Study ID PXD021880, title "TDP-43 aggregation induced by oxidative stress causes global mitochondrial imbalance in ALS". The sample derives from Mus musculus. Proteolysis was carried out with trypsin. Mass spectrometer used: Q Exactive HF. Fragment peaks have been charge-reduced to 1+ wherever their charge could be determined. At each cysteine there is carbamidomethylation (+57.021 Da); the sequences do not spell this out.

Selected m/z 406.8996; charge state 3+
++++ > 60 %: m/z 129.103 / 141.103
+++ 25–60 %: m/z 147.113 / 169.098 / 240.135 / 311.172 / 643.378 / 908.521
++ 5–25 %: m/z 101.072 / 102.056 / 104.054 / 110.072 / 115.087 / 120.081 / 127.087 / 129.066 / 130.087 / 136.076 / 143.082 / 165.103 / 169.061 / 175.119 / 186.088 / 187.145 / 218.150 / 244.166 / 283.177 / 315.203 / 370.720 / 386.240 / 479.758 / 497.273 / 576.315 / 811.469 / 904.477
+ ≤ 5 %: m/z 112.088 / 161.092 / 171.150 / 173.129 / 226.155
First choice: PAAAPPAEKAPAK
Conf.: 99%
Could also be: -
Modifications: none
Calculated mass: 1217.6768 Da
Error: +0.1 ppm
Backbone bonds with an ion: 9 of 12
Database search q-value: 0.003
Protein: Histone H1.2 (H1-2, P15864)
Protein positions: 9-21
Protein's organism: Mus musculus
Observed mass: 1217.677 Da
Cleavage: one end was not made by the enzyme
Order not fixed by the main ion series: P1-A2, P6-A7, E8-K9
Identified fragments: 102.056 -> E immonium, 115.087 -> AA-CO internal, 129.103 -> y1-H2O, 130.087 -> y1-NH3, 141.103 -> a2, 143.082 -> AA internal, 147.113 -> y1, 169.098 -> b2, 218.150 -> y2, 240.135 -> b3, 283.177 -> a4, 311.172 -> b4, 315.203 -> y3, 386.240 -> y4, 497.273 -> PAEKA internal, 576.315 -> b7, 643.378 -> y6, 811.469 -> y8, 908.521 -> y9